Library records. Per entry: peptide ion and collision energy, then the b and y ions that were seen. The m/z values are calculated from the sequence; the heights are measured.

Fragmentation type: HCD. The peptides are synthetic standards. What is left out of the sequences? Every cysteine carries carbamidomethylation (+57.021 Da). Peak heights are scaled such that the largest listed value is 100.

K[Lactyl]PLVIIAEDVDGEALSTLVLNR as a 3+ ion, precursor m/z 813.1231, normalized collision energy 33
```
175.12[11.9] <y1>
289.16[19.4] <y2>
298.18[2.3] <b2>
368.75[1.9] <b6++>
402.25[32.3] <y3>
404.27[6.4] <b7++>
411.26[13.0] <b3>
468.79[5.3] <b8++>
501.31[47.8] <y4>
510.33[20.2] <b4>
526.31[7.1] <b9++>
575.84[12.4] <b10++>
614.40[28.6] <y5>
623.41[39.3] <b5>
633.35[2.9] <b11++>
661.86[10.6] <b12++>
715.45[38.6] <y6>
726.39[7.0] <b13++>
736.50[44.6] <b6>
761.90[6.7] <b14++>
802.48[100.0] <y7>
807.53[23.8] <b7>
861.96[1.3] <b16++>
915.56[51.0] <y8>
936.58[15.9] <b8>
986.60[38.8] <y9>
1051.60[60.4] <b9>
1115.64[6.3] <y10>
1150.67[18.0] <b10>
1172.66[12.8] <y11>
1265.70[14.5] <b11>
1287.69[16.7] <y12>
1322.72[7.3] <b12>
1451.76[3.9] <b13>
1501.79[1.1] <y14>
1522.80[4.6] <b14>
```

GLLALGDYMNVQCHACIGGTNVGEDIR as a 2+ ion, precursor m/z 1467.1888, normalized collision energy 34
```
171.11[13.9] <b2>
175.12[29.0] <y1>
284.20[35.6] <b3>
288.20[100.0] <y2>
355.23[22.8] <b4>
403.23[8.2] <y3>
589.29[20.5] <y5>
688.36[8.2] <y6>
903.45[9.9] <y8>
934.47[8.6] <b9>
960.47[8.3] <y9>
1017.50[40.6] <y10>
1130.58[20.6] <y11>
1147.51[10.1] <y20++>
1290.61[25.0] <y12>
1361.65[27.5] <y13>
1498.71[15.0] <y14>
1658.74[11.7] <y15>
1786.80[9.9] <y16>
```

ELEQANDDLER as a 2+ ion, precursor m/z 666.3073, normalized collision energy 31
```
175.12[100.0] <y1>
243.13[36.9] <b2>
304.16[16.1] <y2>
372.18[10.9] <b3>
416.69[1.7] <y7++>
417.25[30.4] <y3>
500.24[6.5] <b4>
532.27[26.0] <y4>
545.24[2.1] <y9++>
571.27[1.9] <b5>
601.79[2.7] <y10++>
647.30[32.1] <y5>
761.34[76.9] <y6>
832.38[95.0] <y7>
960.44[44.8] <y8>
1028.45[1.0] <b9>
1089.48[46.9] <y9>
1202.56[0.7] <y10>
```

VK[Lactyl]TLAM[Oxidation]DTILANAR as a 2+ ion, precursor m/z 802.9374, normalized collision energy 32
```
175.12[100.0] <y1>
246.16[18.8] <y2>
300.19[76.1] <b2>
360.20[24.3] <y3>
401.24[82.5] <b3>
431.24[50.1] <y4>
514.32[2.3] <b4>
544.32[25.5] <y5>
657.40[13.7] <y6>
758.45[28.1] <y7>
847.42[8.4] <b7>
873.48[16.1] <y8>
948.47[6.0] <b8>
1020.51[2.9] <y9>
1091.55[13.7] <y10>
1204.64[4.2] <y11>
1305.68[12.1] <y12>
```

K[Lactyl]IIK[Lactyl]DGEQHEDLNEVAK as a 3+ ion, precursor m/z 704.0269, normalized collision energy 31
```
147.11[33.7] <y1>
159.11[0.5] <y3++>
218.15[48.9] <y2>
314.21[89.5] <b2>
317.22[21.2] <y3>
371.72[0.3] <b5++>
400.23[1.3] <b6++>
427.29[28.1] <b3>
446.26[6.0] <y4>
527.76[10.2] <y9++>
528.78[0.5] <b8++>
560.30[7.2] <y5>
591.79[2.9] <y10++>
597.31[5.0] <b9++>
627.41[4.7] <b4>
656.31[2.0] <y11++>
673.39[12.8] <y6>
684.82[36.6] <y12++>
719.35[3.5] <b11++>
742.34[43.6] <y13++>
742.43[3.5] <b5>
775.89[0.6] <b12++>
788.41[13.4] <y7>
799.46[1.8] <b6>
832.91[5.7] <b13++>
842.39[68.8] <y14++>
897.43[2.3] <b14++>
898.94[100.0] <y15++>
917.46[17.1] <y8>
928.50[0.9] <b7>
946.97[1.9] <b15++>
955.48[18.1] <y16++>
1054.52[17.7] <y9>
1056.56[4.4] <b8>
1182.57[3.2] <y10>
1193.62[0.2] <b9>
1311.62[1.2] <y11>
1368.64[6.0] <y12>
1437.69[0.6] <b11>
1483.67[7.1] <y13>
1683.78[1.2] <y14>
```